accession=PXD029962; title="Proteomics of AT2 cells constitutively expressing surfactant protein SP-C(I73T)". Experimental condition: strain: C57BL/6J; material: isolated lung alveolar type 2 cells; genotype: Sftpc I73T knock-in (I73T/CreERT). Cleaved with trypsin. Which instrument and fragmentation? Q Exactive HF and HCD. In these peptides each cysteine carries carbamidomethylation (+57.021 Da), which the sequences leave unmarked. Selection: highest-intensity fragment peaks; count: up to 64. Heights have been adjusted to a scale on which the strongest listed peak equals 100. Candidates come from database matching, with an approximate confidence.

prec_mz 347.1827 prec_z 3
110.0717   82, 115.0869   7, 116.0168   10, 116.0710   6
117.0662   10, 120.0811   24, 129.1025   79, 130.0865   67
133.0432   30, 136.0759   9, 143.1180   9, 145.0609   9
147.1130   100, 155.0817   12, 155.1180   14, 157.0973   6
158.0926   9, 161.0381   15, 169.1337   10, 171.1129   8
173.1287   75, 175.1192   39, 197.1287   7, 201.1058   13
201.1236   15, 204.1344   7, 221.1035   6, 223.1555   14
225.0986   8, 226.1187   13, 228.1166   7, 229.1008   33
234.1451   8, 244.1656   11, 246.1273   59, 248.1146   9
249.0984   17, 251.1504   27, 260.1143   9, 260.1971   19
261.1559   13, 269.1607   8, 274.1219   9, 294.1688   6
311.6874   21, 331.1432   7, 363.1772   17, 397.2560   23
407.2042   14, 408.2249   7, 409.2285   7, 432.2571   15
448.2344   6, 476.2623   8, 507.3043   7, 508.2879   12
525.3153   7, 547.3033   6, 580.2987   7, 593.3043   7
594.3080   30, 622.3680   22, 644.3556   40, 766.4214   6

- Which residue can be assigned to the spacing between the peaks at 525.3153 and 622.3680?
  The interval measures 97.0527 and matches proline (P), residue mass 97.0528.

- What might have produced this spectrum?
  CLGSPQHLK [90%]

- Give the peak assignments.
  {"imm H": 110.0717, "y1-H2O": 129.1025, "y1-NH3": 130.0865, "a1": 133.0432, "y1": 147.1130, "a2": 246.1273, "y2": 260.1971, "b2": 274.1219, "y5++": 311.6874, "b3": 331.1432, "int(PQH)": 363.1772, "y3": 397.2560, "int(PQHL)": 476.2623, "y4-H2O": 507.3043, "y4-NH3": 508.2879, "y4": 525.3153, "y5": 622.3680, "y7": 766.4214}

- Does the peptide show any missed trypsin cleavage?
  No missed sites.

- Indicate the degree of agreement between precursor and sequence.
  With a calculated m/z of 347.1833, the error comes to -1.7 ppm.

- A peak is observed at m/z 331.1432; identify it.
  m/z 331.1432 corresponds to b3, i.e. the first 3 residues (CLG), charge 1+.